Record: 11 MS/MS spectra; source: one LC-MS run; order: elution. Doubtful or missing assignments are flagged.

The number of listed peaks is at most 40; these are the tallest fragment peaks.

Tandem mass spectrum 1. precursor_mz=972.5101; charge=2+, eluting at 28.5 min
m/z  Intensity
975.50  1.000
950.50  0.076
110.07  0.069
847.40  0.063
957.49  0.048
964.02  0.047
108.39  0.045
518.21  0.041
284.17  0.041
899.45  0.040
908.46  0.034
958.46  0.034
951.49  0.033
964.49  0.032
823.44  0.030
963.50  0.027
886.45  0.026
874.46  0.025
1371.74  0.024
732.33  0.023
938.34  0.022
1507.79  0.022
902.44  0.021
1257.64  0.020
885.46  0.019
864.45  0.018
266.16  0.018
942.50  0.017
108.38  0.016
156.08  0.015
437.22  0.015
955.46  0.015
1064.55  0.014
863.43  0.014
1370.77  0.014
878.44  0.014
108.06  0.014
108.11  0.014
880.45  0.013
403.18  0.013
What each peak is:
284.17 → y2
902.44 → y7
1257.64 → y10
1370.77 → y11
1507.79 → y12
437.22 → b4
899.45 → b15²⁺
266.16 → y2-H2O
864.45 → y14-H2O²⁺
963.50 → parent-H2O²⁺
110.07 → immonium H
Putative peptide: TPTHHLQVKPIEEQHK plus a sodium ion in place of a proton (+21.982 Da), site not determined
Est. probability: 40%
Also possible: something else (confidence 60%)
Neutral mass: 1943.006 Da

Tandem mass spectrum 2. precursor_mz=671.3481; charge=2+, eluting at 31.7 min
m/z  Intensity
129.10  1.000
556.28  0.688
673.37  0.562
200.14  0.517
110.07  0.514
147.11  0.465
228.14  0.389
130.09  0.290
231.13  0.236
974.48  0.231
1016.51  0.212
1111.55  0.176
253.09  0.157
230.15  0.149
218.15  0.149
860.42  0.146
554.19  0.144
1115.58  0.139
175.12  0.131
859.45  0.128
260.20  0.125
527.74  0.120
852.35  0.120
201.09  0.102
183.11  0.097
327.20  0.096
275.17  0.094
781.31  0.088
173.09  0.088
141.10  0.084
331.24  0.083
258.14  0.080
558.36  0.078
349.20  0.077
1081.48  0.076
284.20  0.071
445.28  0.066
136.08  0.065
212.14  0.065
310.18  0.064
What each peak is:
147.11 → y1
260.20 → y2
331.24 → y3
445.28 → y4
558.36 → y5
859.45 → y8
974.48 → y9
1111.55 → y10
556.28 → y10²⁺
230.15 → b2
129.10 → y1-H2O
130.09 → y1-NH3
212.14 → b2-H2O
349.20 → b3-H2O
110.07 → immonium H
Putative peptide: TKHDDADLNALK selected as M+1
Est. probability: 99%
Mods: none
Backbone bonds with an ion: 8 of 11
Organism: Candida albicans
Neutral mass: 1340.682 Da (M+1 peak)

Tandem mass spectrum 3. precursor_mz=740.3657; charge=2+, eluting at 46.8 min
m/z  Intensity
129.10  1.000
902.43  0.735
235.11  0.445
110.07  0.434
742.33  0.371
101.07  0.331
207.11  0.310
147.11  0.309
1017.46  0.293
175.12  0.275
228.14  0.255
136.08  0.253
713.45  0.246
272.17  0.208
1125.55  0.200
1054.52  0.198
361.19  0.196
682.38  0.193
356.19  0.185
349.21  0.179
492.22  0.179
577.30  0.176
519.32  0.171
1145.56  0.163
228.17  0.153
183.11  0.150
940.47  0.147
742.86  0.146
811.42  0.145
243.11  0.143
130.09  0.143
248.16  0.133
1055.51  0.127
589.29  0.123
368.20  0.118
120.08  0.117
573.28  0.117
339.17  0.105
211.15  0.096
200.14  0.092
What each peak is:
175.12 → y1
361.19 → y3
589.29 → y5
902.43 → y8
1017.46 → y9
1145.56 → y10
573.28 → y10²⁺
235.11 → b2
577.30 → b5
207.11 → a2
136.08 → immonium Y
Putative peptide: AYVKDPTDLDGER selected as M+1
Est. probability: 99%
Mods: none
Backbone bonds with an ion: 7 of 12
Organism: Candida albicans
Neutral mass: 1478.717 Da (M+1 peak)

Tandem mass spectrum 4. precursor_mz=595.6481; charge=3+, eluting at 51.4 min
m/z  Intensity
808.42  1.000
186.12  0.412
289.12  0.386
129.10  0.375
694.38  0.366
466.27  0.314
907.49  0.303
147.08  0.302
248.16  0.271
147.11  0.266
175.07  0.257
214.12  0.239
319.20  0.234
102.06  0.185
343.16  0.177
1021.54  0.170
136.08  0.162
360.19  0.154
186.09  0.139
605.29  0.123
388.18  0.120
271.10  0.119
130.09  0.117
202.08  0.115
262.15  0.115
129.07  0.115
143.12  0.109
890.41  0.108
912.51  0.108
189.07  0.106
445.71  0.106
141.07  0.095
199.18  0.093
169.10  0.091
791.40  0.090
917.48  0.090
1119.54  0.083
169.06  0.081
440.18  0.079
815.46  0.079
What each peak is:
147.11 → y1
815.46 → y7
912.51 → y8
186.09 → b2
129.10 → y1-H2O
130.09 → y1-NH3
169.06 → b2-NH3
102.06 → immonium E
136.08 → immonium Y
Putative peptide: ANYGKPQNPPIDTEIK
Est. probability: 90%
Mods: none
Backbone bonds with an ion: 4 of 15
Organism: Candida albicans
Neutral mass: 1783.922 Da
Cleavage: one end was not made by the enzyme

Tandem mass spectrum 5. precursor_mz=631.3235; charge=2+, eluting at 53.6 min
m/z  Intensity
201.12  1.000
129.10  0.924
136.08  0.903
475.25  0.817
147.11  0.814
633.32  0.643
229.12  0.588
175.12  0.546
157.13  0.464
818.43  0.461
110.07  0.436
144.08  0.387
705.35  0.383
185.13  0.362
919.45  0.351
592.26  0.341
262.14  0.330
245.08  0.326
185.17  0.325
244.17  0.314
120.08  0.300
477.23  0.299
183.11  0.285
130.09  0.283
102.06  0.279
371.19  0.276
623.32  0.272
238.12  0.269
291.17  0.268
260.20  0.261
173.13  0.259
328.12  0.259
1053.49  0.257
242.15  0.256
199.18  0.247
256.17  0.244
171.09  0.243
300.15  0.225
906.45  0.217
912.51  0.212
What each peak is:
147.11 → y1
291.17 → y3
475.25 → y5
919.45 → y9
229.12 → b2
129.10 → y1-H2O
130.09 → y1-NH3
102.06 → a1
201.12 → a2
Putative peptide: EVIDESLPSGSK selected as M+1
Est. probability: 85%
Also possible: something else (confidence 15%)
Mods: none
Backbone bonds with an ion: 5 of 11
Organism: Candida albicans
Neutral mass: 1260.632 Da (M+1 peak)

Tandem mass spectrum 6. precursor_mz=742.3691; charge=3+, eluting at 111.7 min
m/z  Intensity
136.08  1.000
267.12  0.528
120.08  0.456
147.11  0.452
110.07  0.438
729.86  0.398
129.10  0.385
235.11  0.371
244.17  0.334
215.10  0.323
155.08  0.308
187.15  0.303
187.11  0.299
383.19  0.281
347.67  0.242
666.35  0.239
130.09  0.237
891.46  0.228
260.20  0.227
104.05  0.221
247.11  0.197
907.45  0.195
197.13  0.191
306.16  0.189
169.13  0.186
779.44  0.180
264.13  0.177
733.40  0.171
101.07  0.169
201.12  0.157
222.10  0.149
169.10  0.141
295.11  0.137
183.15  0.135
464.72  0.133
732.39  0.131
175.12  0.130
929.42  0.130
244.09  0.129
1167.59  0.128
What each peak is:
147.11 → y1
260.20 → y2
891.46 → y8
201.12 → b2
129.10 → y1-H2O
130.09 → y1-NH3
110.07 → immonium H
120.08 → immonium F
136.08 → immonium Y
Putative peptide: SLIEHN[Deamidated]TFEVYPGFTNDLK
Est. probability: 40%
Also possible: SLIEHNTFEVYPGFTNDLK selected as M+1 (confidence 15%); something else (confidence 45%)
Neutral mass: 2224.085 Da

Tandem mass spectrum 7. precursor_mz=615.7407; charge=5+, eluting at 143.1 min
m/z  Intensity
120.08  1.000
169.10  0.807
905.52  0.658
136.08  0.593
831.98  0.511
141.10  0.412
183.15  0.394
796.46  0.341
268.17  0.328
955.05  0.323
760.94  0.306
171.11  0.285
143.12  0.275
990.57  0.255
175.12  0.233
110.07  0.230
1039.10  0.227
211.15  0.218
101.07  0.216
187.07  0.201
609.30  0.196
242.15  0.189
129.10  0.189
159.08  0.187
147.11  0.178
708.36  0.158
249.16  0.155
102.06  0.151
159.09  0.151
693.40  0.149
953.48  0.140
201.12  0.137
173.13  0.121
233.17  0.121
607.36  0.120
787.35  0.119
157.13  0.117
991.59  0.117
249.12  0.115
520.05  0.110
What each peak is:
175.12 → y1
607.36 → y5
760.94 → y13²⁺
796.46 → y14²⁺
831.98 → y15²⁺
905.52 → y16²⁺
955.05 → y17²⁺
990.57 → y18²⁺
1039.10 → y19²⁺
187.07 → b2
159.08 → a2
141.10 → internal-PA-CO
143.12 → internal-AV-CO
169.10 → internal-PA
171.11 → internal-AV
183.15 → internal-LP-CO
211.15 → internal-LP
242.15 → internal-QL
268.17 → internal-PAV
101.07 → immonium Q
102.06 → immonium E
110.07 → immonium H
120.08 → immonium F
Putative peptide: GEQGSSQLPLPAVFAAPVRPDLVHSVFVR selected as M+1
Est. probability: 90%
Mods: none
Backbone bonds with an ion: 10 of 28
Organism: Candida albicans
Neutral mass: 3073.667 Da (M+1 peak)

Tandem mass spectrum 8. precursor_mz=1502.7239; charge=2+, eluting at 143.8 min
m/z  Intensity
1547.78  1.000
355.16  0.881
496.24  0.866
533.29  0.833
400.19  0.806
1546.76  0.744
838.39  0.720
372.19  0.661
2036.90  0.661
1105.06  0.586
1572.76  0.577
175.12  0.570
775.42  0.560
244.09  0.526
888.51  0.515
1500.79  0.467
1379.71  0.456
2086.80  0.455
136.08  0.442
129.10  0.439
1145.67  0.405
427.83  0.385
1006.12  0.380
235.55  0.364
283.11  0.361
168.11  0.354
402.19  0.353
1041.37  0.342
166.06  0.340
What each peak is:
533.29 → y5
775.42 → y7
888.51 → y8
400.19 → b4
129.10 → y1-H2O
283.11 → b3-H2O
496.24 → b5-NH3
372.19 → a4
Putative peptide: QGDVIVNEIEDDEPAFNNDIELSDLAK selected as M+2
Est. probability: 25%
Also possible: QGDVIVNEIEDDEPAFNN[Deamidated]DIELSDLAK selected as M+1 (confidence 20%); QGDVIVNEIEDDEPAFN[Deamidated]NDIELSDLAK selected as M+1 (confidence 15%); something else (confidence 40%)
Neutral mass: 3003.433 Da (M+2 peak)

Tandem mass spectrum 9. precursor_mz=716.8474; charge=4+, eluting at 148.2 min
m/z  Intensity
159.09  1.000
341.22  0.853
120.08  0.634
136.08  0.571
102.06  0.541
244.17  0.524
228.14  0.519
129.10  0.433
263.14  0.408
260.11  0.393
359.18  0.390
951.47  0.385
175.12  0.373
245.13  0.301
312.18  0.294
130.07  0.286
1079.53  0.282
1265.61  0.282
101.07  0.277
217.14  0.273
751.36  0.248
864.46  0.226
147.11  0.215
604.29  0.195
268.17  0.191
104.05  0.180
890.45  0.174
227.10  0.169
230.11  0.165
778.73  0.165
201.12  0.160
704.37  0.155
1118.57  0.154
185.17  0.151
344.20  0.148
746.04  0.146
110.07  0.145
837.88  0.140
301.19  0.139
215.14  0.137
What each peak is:
147.11 → y1
244.17 → y2
704.37 → y6
890.45 → y7
837.88 → b15²⁺
129.10 → y1-H2O
268.17 → internal-PVA
102.06 → immonium E
104.05 → immonium M
136.08 → immonium Y
159.09 → immonium W
Putative peptide: KGDEPVAKEDSEYPEWLWTMLDPK selected as M+1
Est. probability: 60%
Also possible: something else (confidence 40%)
Neutral mass: 2863.360 Da (M+1 peak)

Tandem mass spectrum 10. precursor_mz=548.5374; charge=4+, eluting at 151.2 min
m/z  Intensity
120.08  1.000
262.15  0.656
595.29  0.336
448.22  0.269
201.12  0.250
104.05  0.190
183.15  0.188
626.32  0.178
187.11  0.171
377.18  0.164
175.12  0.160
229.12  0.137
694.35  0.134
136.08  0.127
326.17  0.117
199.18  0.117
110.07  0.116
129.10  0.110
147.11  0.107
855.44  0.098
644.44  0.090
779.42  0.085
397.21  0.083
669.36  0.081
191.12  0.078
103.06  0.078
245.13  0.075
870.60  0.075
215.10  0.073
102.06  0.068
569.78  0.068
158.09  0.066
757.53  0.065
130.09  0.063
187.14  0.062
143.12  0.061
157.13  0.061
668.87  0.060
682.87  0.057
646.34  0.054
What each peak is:
175.12 → y1
262.15 → y2
377.18 → y3
448.22 → y4
595.29 → y5
694.35 → y6
215.10 → b2
855.44 → b7
626.32 → b11²⁺
682.87 → b12²⁺
158.09 → y1-NH3
245.13 → y2-NH3
187.11 → a2
201.12 → internal-ID-CO
229.12 → internal-ID
326.17 → internal-PID
397.21 → internal-PIDA
104.05 → immonium M
110.07 → immonium H
120.08 → immonium F
Putative peptide: DVDFHKIPIDAIMVFADSR selected as M+2
Est. probability: 99%
Mods: none
Backbone bonds with an ion: 10 of 18
Organism: Candida albicans
Neutral mass: 2190.120 Da (M+2 peak)

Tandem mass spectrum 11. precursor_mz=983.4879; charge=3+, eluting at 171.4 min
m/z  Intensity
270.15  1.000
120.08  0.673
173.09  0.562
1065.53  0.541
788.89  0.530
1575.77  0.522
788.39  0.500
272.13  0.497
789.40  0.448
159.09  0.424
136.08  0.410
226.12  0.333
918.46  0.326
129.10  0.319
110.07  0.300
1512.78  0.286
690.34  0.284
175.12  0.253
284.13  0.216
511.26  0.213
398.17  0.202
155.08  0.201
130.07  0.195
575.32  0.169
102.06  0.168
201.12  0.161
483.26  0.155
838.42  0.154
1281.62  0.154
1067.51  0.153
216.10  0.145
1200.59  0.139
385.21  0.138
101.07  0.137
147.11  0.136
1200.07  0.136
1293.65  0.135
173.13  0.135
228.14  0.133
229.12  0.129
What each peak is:
175.12 → y1
1512.78 → y14
1200.07 → y22²⁺
1281.62 → y23²⁺
272.13 → b3
385.21 → b4
102.06 → immonium E
110.07 → immonium H
120.08 → immonium F
136.08 → immonium Y
Putative peptide: GDVIYSAETDVHFPHLSVGDTLEFAAR selected as M+2
Est. probability: 60%
Also possible: something else (confidence 40%)
Neutral mass: 2947.442 Da (M+2 peak)

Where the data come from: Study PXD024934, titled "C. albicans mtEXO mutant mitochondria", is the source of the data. Sample origin: Candida albicans. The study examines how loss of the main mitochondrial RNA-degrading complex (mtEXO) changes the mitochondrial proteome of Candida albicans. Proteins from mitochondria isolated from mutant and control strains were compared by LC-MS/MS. Sample details: material: isolated mitochondria; extract: FASP trypsin digest. The peptides result from digestion with trypsin. The measurements used LTQ Orbitrap Elite as the mass spectrometer and HCD for fragmentation.